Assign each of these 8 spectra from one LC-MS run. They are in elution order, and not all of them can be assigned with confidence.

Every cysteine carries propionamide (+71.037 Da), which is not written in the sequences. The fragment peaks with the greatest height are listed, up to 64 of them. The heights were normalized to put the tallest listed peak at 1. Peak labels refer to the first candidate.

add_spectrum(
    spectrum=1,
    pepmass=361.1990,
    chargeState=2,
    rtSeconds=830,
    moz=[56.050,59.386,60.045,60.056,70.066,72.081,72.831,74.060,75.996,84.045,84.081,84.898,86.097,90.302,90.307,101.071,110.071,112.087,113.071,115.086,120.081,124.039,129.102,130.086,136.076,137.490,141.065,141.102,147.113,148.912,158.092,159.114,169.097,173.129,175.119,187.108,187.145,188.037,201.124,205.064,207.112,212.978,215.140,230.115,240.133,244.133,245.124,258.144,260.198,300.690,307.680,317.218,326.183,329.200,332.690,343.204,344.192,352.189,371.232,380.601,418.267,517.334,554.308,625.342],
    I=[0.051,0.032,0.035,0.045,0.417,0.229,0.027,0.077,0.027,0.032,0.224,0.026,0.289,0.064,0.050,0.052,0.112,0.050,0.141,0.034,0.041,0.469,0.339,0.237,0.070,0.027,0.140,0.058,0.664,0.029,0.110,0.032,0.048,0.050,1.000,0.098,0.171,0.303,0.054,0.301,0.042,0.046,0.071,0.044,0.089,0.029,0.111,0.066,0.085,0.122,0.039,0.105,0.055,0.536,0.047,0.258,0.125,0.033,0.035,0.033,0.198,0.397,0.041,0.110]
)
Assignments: y1 +K at 147.113 | y2 +L at 260.198 | y3 +G at 317.218 | y4 +T at 418.267 | y5 +V at 517.334 | y6^2+ +M[Oxidation] at 332.690 | b2 +GM[Oxidation] at 205.064 | y1-18 at 129.102 | y1-17 at 130.086 | y4-17^2+ at 201.124 | y6-64^2+ at 300.690 | b2-64 at 141.065 | b3-64 at 240.133 | precursor-64^2+ at 329.200 | precursor-18^2+ at 352.189 | internal VTG at 258.144 | internal VTGL at 371.232 | imm. V at 72.081 | imm. T at 74.060 | imm. K-17 at 84.081 | imm. L/I at 86.097
Candidate sequences:
  GM[Oxidation]VTGLK: 0.99
Stretches of unproven order: none

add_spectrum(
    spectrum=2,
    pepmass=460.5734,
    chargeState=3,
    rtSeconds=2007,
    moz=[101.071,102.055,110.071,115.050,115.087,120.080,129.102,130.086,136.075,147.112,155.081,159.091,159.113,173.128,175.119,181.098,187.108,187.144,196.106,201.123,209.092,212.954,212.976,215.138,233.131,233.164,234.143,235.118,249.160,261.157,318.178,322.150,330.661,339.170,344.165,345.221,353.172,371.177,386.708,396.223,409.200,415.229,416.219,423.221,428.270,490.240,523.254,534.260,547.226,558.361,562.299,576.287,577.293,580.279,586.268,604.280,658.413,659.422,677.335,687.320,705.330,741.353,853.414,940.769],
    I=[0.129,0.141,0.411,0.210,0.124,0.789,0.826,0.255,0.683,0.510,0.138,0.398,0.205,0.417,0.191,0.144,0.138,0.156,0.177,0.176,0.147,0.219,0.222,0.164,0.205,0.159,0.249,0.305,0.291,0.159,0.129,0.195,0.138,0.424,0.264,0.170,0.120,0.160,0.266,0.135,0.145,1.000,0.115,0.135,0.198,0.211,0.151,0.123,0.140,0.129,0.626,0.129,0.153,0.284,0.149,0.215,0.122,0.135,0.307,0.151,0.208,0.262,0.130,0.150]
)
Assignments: y1 +K at 147.112 | y2 +N at 261.157 | y3 +G at 318.178 | y4 +P at 415.229 | y5 +F at 562.299 | b2 +HP at 235.118 | b3 +S at 322.150 | b5 +PA at 490.240 | b6 +N at 604.280 | b7 +T at 705.330 | b7^2+ at 353.172 | y1-18 at 129.102 | y1-17 at 130.086 | b6-18 at 586.268 | b7-18 at 687.320 | b7-18^2+ at 344.165 | b10-17^2+ at 523.254 | a6 at 576.287 | a7 at 677.335 | imm. H at 110.071 | imm. F at 120.080
Candidate sequences:
  HPSPANTLFPGNK: 0.99
Stretches of unproven order: H1-P2, P4-A5

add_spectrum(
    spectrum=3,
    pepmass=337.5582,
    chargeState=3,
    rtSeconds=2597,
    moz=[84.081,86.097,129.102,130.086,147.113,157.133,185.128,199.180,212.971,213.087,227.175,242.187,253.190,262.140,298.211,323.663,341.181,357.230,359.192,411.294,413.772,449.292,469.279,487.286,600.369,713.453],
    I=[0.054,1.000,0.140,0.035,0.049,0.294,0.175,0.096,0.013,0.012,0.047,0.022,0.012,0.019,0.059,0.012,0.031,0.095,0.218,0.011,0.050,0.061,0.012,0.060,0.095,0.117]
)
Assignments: y1 +K at 147.113 | y2 +D at 262.140 | y3 +P at 359.192 | y4 +K at 487.286 | y5 +L at 600.369 | y6 +L at 713.453 | y6^2+ at 357.230 | y7^2+ +L at 413.772 | y8^2+ +A at 449.292 | b2 +IA at 185.128 | b3 +L at 298.211 | b4 +L at 411.294 | y1-18 at 129.102 | y1-17 at 130.086 | y3-18 at 341.181 | y4-18 at 469.279 | a2 at 157.133 | internal LL-28 at 199.180 | internal PD at 213.087 | internal LL at 227.175 | internal LK at 242.187 | imm. K-17 at 84.081 | imm. L/I at 86.097
Candidate sequences:
  IALLLKPDK: 0.99
Stretches of unproven order: none

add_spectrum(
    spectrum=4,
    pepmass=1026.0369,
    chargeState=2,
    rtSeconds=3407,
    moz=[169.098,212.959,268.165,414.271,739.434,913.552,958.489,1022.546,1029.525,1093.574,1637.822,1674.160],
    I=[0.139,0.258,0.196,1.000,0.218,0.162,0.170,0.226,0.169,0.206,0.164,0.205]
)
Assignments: y4 at 414.271 | y7 +PLD at 739.434 | y10 +GPE at 1022.546 | y11 +A at 1093.574 | b9 at 958.489 | b10 +A at 1029.525 | b16 at 1637.822 | internal PA at 169.098 | internal PAV at 268.165
Candidate sequences:
  AVGM[Oxidation]HSFLVAGPEPLDPAVK: 0.60

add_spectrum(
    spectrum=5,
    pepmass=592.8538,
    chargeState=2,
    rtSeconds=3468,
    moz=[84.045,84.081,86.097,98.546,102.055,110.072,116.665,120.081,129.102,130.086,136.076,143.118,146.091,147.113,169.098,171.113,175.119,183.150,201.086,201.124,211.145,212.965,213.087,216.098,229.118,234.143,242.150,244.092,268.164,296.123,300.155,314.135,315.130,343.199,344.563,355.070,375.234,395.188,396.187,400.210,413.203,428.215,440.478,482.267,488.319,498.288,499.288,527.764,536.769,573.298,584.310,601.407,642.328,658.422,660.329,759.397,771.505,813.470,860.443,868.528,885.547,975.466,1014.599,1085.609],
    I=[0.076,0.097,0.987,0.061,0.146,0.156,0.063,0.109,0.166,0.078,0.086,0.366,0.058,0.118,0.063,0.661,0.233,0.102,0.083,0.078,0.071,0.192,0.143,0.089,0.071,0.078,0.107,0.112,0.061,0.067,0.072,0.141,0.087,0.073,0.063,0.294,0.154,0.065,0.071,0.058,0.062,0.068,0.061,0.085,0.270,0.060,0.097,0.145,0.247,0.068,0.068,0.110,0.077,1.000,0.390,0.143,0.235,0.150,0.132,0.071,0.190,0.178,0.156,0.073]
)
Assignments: y1 +R at 175.119 | y3 +TV at 375.234 | y4 +L at 488.319 | y5 +L at 601.407 | y6 +G at 658.422 | y7 +L at 771.505 | y8 +N at 885.547 | y9 +E at 1014.599 | b2 +VA at 171.113 | b3 +E at 300.155 | b6 +NLG at 584.310 | y8-17 at 868.528 | y9-17^2+ at 499.288 | b4-18 at 396.187 | a2 at 143.118 | internal AE at 201.086 | internal TV at 201.124 | internal EN-28 at 216.098 | internal EN at 244.092 | internal AEN at 315.130 | internal AENL at 428.215 | imm. E-18 at 84.045 | imm. L/I at 86.097 | imm. E at 102.055
Candidate sequences:
  VAENLGLLTVR: 0.99
Stretches of unproven order: V1-A2, T9-V10

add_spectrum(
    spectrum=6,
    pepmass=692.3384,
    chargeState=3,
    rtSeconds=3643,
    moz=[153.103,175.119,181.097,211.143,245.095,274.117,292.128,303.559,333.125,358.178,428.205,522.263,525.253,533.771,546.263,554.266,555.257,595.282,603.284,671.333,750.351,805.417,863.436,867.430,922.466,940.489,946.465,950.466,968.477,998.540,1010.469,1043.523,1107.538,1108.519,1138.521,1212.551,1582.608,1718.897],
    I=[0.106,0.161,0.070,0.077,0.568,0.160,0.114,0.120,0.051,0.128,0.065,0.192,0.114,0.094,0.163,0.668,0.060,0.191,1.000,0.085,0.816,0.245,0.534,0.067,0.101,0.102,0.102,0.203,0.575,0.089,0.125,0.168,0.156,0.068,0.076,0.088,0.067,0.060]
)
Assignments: y1 +R at 175.119 | y5 at 546.263 | y6 +G at 603.284 | y7 +F at 750.351 | y8 +L at 863.436 | y9 +M[Oxidation] at 1010.469 | y10^2+ +P at 554.266 | b6 at 595.282 | b8 +PL at 805.417 | b9 +Y at 968.477 | y10-64 at 1043.523 | y10-64^2+ at 522.263 | b2-18 at 153.103 | b9-18 at 950.466 | a9 at 940.489 | internal PL at 211.143 | internal PM[Oxidation] at 245.095 | internal PM[Oxidation]L at 358.178
Candidate sequences:
  GLGEHTPLYPM[Oxidation]LFGGGQER: 0.99
Stretches of unproven order: G1-T6, P7-L8, G15-E18

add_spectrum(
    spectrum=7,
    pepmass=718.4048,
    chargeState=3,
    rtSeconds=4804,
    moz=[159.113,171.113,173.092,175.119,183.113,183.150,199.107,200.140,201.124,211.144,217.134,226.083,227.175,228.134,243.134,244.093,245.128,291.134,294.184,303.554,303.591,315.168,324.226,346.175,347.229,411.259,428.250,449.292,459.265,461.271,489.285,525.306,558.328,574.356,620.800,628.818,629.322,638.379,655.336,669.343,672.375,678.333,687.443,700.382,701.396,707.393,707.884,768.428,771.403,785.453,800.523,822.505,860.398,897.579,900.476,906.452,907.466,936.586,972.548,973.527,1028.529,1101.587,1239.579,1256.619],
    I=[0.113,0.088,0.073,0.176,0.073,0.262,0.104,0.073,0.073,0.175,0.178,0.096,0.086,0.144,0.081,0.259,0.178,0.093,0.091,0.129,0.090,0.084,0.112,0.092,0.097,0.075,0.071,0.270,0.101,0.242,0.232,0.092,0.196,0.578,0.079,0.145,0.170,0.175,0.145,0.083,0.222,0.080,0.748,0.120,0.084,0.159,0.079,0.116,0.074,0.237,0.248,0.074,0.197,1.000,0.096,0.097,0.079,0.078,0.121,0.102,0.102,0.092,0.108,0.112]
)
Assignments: y3 +SIK at 347.229 | y4 +N at 461.271 | y5 +I at 574.356 | y6 +L at 687.443 | y7 +L at 800.523 | y8 +P at 897.579 | y8^2+ at 449.292 | b2 +FP at 245.128 | b3 +T at 346.175 | b4 +L at 459.265 | b5 +V at 558.328 | b6 +N at 672.375 | b7 +I at 785.453 | b9 +NE at 1028.529 | b11 +NN at 1256.619 | b6-17 at 655.336 | b7-17 at 768.428 | a2 at 217.134 | internal PT-28 at 171.113 | internal SI-18 at 183.113 | internal PL-28 at 183.150 | internal PT at 199.107 | internal NI-28 at 200.140 | internal SI at 201.124 | internal PL at 211.144 | internal NE-18 at 226.083 | internal LL at 227.175 | internal NI at 228.134 | internal NE at 244.093 | internal INS at 315.168 | internal PLL at 324.226 | internal PTLV at 411.259 | internal TLVN at 428.250 | internal PTLVN at 525.306
Candidate sequences:
  FPTLVNINENNPLLINSIK: 0.99
Stretches of unproven order: F1-P2, N8-E9, S17-K19

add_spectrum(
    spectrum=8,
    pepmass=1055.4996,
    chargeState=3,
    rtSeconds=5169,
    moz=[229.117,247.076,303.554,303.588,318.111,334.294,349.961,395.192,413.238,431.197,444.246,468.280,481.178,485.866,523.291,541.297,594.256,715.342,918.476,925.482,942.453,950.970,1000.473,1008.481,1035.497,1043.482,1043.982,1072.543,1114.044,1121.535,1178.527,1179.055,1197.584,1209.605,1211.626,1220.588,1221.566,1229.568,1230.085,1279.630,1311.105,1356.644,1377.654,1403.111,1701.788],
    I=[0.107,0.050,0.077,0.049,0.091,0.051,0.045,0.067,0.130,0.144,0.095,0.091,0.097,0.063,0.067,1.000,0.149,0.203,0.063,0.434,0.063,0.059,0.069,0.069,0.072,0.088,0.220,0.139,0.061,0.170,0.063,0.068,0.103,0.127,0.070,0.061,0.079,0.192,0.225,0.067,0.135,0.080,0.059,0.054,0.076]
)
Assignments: y4 at 444.246 | y5 +P at 541.297 | y6 +C at 715.342 | y8 +PL at 925.482 | y9 +F at 1072.543 | y10 +H at 1209.605 | y11 +M[Oxidation] at 1356.644 | y18^2+ at 1043.482 | y20^2+ +GV at 1121.535 | y22^2+ +SE at 1229.568 | y23^2+ +Y at 1311.105 | b4 at 413.238 | y5-18 at 523.291 | y22-18^2+ at 1220.588 | internal ID at 229.117 | internal DM at 247.076 | internal GEM at 318.111 | internal PPAE at 395.192 | internal LGEM at 431.197
Candidate sequences:
  ALIDMYSEGVADLGEMIM[Oxidation]HFPLCPPAEK: 0.80
  ALIDMYSEGVADLGEM[Oxidation]IMHFPLCPPAEK: 0.10
These differ only in where the modification sits.

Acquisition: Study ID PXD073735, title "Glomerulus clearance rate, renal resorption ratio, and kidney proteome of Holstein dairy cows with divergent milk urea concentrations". The sample was sourced from Bos taurus. Sample conditions: strain: German Holstein; material: kidney cortex and medulla; medium: total mixed ration, 15% crude protein. Digestion enzyme: trypsin. Tandem mass spectra were obtained on Q Exactive HF.